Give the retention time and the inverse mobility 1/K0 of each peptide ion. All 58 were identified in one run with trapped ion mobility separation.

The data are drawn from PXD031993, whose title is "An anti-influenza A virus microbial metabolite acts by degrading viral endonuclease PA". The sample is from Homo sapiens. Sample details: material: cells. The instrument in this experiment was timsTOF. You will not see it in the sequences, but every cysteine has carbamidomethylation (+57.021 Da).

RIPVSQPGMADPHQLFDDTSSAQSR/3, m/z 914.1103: 43.7 min, 1/K0 1.020
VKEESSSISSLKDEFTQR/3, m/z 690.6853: 34.0 min, 1/K0 0.929
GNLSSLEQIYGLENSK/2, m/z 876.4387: 59.1 min, 1/K0 1.102
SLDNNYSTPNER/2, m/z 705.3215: 13.9 min, 1/K0 0.972
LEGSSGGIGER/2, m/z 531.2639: 10.0 min, 1/K0 0.855
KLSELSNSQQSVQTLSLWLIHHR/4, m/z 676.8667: 63.2 min, 1/K0 0.931
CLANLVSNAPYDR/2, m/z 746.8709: 44.7 min, 1/K0 1.028
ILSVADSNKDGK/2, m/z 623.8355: 11.2 min, 1/K0 0.977
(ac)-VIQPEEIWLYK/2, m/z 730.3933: 72.7 min, 1/K0 1.018
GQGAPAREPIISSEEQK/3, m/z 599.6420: 15.9 min, 1/K0 0.827
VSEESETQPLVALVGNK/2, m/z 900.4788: 55.1 min, 1/K0 1.123
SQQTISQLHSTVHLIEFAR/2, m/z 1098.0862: 49.4 min, 1/K0 1.306
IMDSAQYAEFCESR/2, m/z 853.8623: 37.9 min, 1/K0 1.061
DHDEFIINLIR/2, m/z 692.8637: 68.7 min, 1/K0 0.963
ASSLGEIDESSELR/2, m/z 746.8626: 34.9 min, 1/K0 1.022
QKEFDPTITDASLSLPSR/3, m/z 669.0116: 50.6 min, 1/K0 0.875
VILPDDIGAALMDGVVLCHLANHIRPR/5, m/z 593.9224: 83.2 min, 1/K0 0.877
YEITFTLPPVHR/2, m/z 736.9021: 59.1 min, 1/K0 1.025
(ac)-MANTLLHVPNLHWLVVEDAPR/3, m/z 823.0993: 88.5 min, 1/K0 1.099
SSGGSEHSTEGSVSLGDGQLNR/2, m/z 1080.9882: 19.9 min, 1/K0 1.180
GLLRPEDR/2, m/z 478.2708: 12.0 min, 1/K0 0.868
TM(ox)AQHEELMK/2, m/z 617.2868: 8.2 min, 1/K0 0.954
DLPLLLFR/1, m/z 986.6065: 82.7 min, 1/K0 1.256
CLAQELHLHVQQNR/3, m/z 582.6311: 28.6 min, 1/K0 0.835
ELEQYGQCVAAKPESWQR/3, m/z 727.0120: 33.4 min, 1/K0 0.944
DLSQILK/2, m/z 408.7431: 46.6 min, 1/K0 0.770
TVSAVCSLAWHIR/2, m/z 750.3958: 48.8 min, 1/K0 1.078
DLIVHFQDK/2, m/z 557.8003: 36.9 min, 1/K0 0.914
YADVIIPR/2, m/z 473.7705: 37.4 min, 1/K0 0.807
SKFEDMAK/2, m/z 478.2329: 9.7 min, 1/K0 0.827
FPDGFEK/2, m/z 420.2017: 28.5 min, 1/K0 0.775
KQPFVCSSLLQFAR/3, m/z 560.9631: 56.8 min, 1/K0 0.832
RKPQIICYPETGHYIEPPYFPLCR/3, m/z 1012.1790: 57.0 min, 1/K0 1.054
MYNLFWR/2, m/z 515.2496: 62.6 min, 1/K0 0.839
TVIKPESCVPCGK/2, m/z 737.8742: 16.1 min, 1/K0 1.027
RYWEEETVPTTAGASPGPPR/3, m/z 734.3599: 34.2 min, 1/K0 1.037
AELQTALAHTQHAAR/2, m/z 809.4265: 15.6 min, 1/K0 1.134
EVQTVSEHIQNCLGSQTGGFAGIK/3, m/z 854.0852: 50.0 min, 1/K0 0.967
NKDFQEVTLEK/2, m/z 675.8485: 22.1 min, 1/K0 0.972
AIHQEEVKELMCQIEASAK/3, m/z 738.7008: 57.4 min, 1/K0 1.019
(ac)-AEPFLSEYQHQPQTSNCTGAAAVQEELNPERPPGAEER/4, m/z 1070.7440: 60.3 min, 1/K0 1.181
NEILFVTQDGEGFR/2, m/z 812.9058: 59.0 min, 1/K0 1.058
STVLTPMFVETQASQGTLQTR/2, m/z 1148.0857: 63.4 min, 1/K0 1.282
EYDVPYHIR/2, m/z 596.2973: 30.3 min, 1/K0 0.920
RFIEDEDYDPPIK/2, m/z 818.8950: 36.3 min, 1/K0 1.068
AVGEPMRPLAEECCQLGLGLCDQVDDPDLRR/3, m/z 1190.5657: 58.3 min, 1/K0 1.111
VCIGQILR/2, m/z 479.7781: 45.5 min, 1/K0 0.830
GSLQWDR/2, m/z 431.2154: 21.4 min, 1/K0 0.773
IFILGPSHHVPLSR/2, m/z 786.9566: 40.2 min, 1/K0 1.107
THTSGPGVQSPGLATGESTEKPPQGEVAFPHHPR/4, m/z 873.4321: 26.4 min, 1/K0 1.095
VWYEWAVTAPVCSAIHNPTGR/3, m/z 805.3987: 68.0 min, 1/K0 1.034
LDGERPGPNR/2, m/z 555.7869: 7.1 min, 1/K0 0.885
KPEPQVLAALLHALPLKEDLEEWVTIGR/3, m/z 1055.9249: 87.3 min, 1/K0 1.111
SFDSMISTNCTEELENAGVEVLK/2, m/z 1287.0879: 74.5 min, 1/K0 1.336
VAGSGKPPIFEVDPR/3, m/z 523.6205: 37.5 min, 1/K0 0.805
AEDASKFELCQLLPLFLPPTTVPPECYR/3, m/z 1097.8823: 89.6 min, 1/K0 1.078
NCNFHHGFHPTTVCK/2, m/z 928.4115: 9.3 min, 1/K0 1.144
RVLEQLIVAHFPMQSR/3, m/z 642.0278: 55.5 min, 1/K0 0.934